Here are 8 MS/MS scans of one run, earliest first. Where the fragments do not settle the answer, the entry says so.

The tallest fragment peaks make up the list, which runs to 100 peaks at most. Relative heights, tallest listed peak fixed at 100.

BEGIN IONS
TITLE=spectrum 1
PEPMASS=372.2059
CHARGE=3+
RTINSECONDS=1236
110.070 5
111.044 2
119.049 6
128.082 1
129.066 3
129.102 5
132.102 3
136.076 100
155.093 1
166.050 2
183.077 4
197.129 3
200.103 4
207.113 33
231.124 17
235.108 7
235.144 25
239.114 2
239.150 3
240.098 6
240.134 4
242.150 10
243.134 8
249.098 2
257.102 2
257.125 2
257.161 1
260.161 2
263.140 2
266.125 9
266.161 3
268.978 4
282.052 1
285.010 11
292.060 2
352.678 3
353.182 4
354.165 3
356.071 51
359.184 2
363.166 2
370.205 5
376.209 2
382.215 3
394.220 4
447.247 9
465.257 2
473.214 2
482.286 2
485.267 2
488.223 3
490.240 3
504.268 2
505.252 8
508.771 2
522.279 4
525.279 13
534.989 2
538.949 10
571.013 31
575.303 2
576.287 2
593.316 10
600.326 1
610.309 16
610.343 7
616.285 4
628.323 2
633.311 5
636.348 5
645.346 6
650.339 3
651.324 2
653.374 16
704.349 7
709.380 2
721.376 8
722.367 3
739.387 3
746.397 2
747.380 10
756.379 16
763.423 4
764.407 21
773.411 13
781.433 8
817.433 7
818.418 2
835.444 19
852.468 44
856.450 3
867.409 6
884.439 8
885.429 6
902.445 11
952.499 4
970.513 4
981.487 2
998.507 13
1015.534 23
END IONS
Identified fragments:
y1 +L: 132.102
y2 +Q: 260.161
y4 +HQ: 525.279
y5 +K: 653.374
y6 +Q: 781.433
y7 +A: 852.468
y8 +Y: 1015.534
b2 +VY: 263.140
y2-H2O: 242.150
y2-NH3: 243.134
y5-NH3: 636.348
y6-NH3: 764.407
y7-NH3: 835.444
y8-NH3: 998.507
b6-H2O: 709.380
a2: 235.144
int(YAQ): 363.166
int(QKH): 394.220
int(AQKH): 465.257
int(QKHQ): 522.279
imm H: 110.070
imm Y: 136.076
Best hit: VYAQKHQQL
Posterior probability: 0.99
Next best: n/a
PTMs: none
Chemical formula: C50H79N15O14
Intensity explained: 41%
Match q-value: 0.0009

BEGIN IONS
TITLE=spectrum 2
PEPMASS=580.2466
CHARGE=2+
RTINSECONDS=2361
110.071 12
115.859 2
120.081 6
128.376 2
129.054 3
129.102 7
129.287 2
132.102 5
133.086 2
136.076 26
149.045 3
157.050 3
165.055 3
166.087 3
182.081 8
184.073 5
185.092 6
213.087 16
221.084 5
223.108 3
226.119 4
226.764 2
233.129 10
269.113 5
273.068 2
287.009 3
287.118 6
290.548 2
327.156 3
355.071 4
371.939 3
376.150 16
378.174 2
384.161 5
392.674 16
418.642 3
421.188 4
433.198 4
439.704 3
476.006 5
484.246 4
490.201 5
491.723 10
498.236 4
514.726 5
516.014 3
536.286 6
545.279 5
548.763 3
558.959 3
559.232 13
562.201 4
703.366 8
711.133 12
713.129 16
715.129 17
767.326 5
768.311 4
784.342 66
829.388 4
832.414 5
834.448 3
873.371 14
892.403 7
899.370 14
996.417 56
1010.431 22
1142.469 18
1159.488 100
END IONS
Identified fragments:
y2 +HM: 287.118
y5 +SAN: 559.232
y7 +PQ: 784.342
y7++: 392.674
y8 +D: 899.370
y9 +P: 996.417
b3 +YPD: 376.150
b8: 873.371
b9 +H: 1010.431
y7-NH3: 767.326
y7-NH3++: 384.161
y9-NH3++: 490.201
a2: 233.129
precursor: 1159.488
int(PD-CO): 185.092
int(PD): 213.087
int(PQ): 226.119
imm H: 110.071
imm Y: 136.076
Best hit: YPDPQSANHM
Posterior probability: 0.99
Next best: n/a
PTMs: none
Chemical formula: C49H70N14O17S
Intensity explained: 62%
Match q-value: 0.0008

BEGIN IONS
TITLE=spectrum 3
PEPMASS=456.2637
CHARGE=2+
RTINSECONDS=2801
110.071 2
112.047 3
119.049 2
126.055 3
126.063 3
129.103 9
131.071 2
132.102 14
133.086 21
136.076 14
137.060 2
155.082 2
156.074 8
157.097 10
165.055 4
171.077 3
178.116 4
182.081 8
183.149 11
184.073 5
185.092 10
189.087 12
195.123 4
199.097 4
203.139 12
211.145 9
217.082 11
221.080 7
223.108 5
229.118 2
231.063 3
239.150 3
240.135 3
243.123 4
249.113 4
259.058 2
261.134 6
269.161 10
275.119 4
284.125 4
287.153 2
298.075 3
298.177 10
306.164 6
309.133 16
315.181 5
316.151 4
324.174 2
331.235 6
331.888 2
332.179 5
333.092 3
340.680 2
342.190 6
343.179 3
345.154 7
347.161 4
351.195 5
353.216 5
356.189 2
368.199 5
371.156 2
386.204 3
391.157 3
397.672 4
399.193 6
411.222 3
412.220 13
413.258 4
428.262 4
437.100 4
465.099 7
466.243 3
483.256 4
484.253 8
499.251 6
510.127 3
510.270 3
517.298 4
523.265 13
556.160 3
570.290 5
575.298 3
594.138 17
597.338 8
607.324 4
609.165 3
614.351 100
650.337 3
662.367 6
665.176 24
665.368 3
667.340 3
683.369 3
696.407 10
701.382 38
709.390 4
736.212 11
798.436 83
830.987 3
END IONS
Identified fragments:
y1 +L: 132.102
y2 +A: 203.139
y3 +K: 331.235
y5 +GE: 517.298
y6 +P: 614.351
y7 +S: 701.382
y7++: 351.195
y8 +P: 798.436
b2 +LP: 211.145
b3 +S: 298.177
b7: 709.390
y7-H2O: 683.369
y7-H2O++: 342.190
a2: 183.149
int(PGE): 284.125
int(SPGE): 371.156
int(GEKA): 386.204
int(PGEK): 412.220
int(PGEKA): 483.256
Best hit: LPSPGEKAL
Posterior probability: 0.99
Next best: n/a
PTMs: none
Chemical formula: C41H70N10O13
Intensity explained: 42%
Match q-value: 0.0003

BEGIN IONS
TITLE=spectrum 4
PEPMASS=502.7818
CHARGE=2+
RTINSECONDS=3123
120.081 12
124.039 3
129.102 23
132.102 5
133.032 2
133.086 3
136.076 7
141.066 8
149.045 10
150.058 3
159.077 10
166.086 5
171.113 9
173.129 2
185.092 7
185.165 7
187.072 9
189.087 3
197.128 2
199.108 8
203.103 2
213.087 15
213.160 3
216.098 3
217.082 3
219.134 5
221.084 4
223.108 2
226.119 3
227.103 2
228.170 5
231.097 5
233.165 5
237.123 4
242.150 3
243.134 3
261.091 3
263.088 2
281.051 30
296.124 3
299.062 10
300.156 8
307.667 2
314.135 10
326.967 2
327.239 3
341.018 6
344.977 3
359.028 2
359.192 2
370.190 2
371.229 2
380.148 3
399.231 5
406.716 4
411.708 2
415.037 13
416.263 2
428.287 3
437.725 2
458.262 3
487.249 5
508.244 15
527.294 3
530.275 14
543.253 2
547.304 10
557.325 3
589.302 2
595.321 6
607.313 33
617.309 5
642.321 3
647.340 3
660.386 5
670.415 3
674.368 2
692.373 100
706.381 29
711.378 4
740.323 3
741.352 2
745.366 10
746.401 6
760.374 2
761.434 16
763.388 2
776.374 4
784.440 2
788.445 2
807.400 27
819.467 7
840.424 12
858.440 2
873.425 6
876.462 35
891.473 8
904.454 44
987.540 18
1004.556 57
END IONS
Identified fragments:
y1 +L: 132.102
y3 +QR: 416.263
y4 +M: 547.304
y5 +L: 660.386
y6 +T: 761.434
y7 +D: 876.462
b4: 458.262
b5 +M: 589.302
y3-NH3: 399.231
y4-NH3: 530.275
b2-H2O: 226.119
b2-NH3: 227.103
precursor: 1004.556
Best hit: KDTLMQRL
Posterior probability: 0.90
Next best: n/a
PTMs: none
Chemical formula: C42H77N13O13S
Intensity explained: 19%
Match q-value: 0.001

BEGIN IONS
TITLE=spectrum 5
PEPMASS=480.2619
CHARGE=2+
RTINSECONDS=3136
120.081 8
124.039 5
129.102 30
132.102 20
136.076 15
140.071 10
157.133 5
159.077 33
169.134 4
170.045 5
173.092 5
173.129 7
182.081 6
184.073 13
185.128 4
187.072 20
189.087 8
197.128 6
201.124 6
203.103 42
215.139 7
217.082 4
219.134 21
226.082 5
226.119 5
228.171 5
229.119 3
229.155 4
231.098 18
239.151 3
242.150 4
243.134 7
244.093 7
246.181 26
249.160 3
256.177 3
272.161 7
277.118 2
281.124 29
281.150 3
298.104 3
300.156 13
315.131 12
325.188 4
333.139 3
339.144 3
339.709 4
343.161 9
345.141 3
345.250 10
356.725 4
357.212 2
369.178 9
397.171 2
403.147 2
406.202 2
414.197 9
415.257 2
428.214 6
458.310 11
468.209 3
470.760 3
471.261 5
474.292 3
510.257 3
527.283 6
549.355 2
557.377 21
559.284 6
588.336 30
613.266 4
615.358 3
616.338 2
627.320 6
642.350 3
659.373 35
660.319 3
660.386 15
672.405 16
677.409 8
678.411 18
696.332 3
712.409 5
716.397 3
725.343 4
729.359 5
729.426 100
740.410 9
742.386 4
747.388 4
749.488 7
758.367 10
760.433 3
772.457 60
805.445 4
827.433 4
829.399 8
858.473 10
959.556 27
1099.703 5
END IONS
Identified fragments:
y1 +L: 132.102
y4 +ARV: 458.310
y5 +V: 557.377
y6 +D: 672.405
y7 +G: 729.426
y8 +E: 858.473
b2 +TE: 231.098
b4 +GD: 403.147
b7 +VAR: 729.359
b8-NH3++: 406.202
a2: 203.103
precursor-H2O++: 471.261
int(GDVA): 343.161
Best hit: TEGDVARVL
Posterior probability: 0.99
Next best: n/a
PTMs: none
Chemical formula: C40H70N12O15
Intensity explained: 26%
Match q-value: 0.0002
Likely co-fragmented peptide: GELANEVKV (2+, m/z 479.76): b2 187.072, y2 246.181, b3 300.156, y3 345.250, y4 474.292, y5 588.336, y6 659.373, y7 772.457

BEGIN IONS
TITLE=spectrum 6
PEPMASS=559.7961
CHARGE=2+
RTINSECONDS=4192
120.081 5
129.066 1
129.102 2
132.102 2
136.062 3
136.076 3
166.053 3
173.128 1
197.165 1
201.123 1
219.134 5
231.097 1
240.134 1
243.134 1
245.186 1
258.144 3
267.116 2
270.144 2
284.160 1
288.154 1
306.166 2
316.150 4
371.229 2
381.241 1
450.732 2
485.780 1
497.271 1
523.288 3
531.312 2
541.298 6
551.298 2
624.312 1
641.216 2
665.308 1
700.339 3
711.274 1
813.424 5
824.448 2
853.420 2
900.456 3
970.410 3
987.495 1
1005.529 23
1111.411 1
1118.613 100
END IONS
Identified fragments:
y1 +L: 132.102
y2 +S: 219.134
y3 +S: 306.166
b2 +KE: 258.144
b5 +WQQ: 700.339
b6 +I: 813.424
b7 +S: 900.456
b7++: 450.732
b8 +S: 987.495
y2-H2O: 201.123
y3-H2O: 288.154
b2-H2O: 240.134
Best hit: KEWQQISSL
Posterior probability: 0.90
Next best: n/a
PTMs: none
Chemical formula: C50H79N13O16
Intensity explained: 13%
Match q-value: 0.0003

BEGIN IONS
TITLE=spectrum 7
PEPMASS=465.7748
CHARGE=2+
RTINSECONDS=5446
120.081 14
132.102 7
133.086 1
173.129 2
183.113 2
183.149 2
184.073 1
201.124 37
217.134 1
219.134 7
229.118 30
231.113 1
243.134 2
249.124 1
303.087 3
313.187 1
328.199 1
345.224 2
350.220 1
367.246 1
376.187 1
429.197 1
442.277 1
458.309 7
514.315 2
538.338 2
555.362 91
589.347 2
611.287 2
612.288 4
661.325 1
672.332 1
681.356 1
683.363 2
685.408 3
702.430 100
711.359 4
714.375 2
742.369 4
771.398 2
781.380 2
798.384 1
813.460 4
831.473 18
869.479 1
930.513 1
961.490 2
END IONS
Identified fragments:
y1 +L: 132.102
y3 +RG: 345.224
y4 +I: 458.309
y5 +P: 555.362
y6 +F: 702.430
y7 +E: 831.473
b2 +VE: 229.118
b3 +F: 376.187
y3-NH3: 328.199
y5-NH3: 538.338
y6-NH3: 685.408
y7-H2O: 813.460
a2: 201.124
int(PIR): 367.246
int(FPIR): 514.315
imm F: 120.081
Best hit: VEFPIRGL
Posterior probability: 0.80
Next best: VEFPLRGL (0.15)

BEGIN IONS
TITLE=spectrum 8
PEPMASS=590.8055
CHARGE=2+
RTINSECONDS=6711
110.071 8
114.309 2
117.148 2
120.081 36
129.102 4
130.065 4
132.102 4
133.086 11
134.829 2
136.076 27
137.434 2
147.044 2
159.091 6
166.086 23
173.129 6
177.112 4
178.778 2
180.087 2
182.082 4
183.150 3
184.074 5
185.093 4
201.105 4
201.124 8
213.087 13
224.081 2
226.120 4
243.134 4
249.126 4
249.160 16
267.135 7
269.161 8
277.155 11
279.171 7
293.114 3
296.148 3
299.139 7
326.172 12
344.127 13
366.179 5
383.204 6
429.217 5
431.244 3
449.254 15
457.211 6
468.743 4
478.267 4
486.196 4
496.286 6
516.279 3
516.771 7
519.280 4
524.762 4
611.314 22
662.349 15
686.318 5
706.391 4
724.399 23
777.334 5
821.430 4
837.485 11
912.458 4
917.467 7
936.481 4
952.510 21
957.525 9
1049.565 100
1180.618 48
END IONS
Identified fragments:
y1 +L: 132.102
y2 +H: 269.161
y3 +N: 383.204
y4 +I: 496.286
y5 +D: 611.314
y6 +L: 724.399
y7 +L: 837.485
y8 +D: 952.510
y9 +P: 1049.565
b3 +MPD: 344.127
b4 +L: 457.211
b8: 912.458
y3-NH3: 366.179
y6-H2O: 706.391
y9-H2O++: 516.279
y9-NH3++: 516.771
a2: 201.105
a4: 429.217
int(PDL): 326.172
imm H: 110.071
Best hit: MPDLLDINHL
Posterior probability: 0.99
Next best: n/a
PTMs: none
Chemical formula: C52H85N13O16S
Intensity explained: 42%
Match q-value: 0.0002

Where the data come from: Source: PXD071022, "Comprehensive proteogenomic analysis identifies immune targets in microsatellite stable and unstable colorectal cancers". Derived from Homo sapiens. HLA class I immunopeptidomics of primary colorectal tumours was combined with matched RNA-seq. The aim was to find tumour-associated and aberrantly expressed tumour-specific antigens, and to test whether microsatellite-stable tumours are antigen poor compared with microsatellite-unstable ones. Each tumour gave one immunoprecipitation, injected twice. Recorded for this sample: material: primary tumor tissue (large intestine); clinical group: colorectal adenocarcinoma; extract: HLA class I peptides (W6/32 immunoprecipitation). The peptides went into the measurement without being digested by a protease. Acquisition was done on Orbitrap Ascend.